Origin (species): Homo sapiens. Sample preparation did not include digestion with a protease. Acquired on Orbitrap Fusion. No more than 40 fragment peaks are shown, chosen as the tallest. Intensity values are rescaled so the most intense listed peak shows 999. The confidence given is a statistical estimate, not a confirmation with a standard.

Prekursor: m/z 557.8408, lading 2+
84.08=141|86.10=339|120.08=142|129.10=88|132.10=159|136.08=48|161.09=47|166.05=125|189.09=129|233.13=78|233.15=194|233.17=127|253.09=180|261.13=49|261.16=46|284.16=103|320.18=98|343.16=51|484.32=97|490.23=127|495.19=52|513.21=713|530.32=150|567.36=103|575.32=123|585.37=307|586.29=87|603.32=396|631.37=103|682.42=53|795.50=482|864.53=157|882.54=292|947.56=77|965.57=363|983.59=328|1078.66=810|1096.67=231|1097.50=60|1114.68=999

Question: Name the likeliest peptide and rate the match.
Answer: TLELKPLSTL
Probability correct: 98%

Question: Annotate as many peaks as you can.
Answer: 84.08: Imm-K-NH3 | 86.10: Imm-L/I | 132.10: y1 | 233.15: y2 | 320.18: y3 | 484.32: internal LELK | 530.32: y5 | 567.36: b5-H2O | 585.37: b5 | 682.42: b6 | 795.50: b7 | 864.53: b8-H2O | 882.54: b8 | 965.57: b9-H2O | 983.59: b9 | 1114.68: parent

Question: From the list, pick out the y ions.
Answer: y1, y2, y3 and y5.

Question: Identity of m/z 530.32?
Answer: m/z 530.32 corresponds to y5, i.e. the last 5 residues (PLSTL), charge 1+.

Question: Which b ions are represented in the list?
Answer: b5, b6, b7, b8 and b9.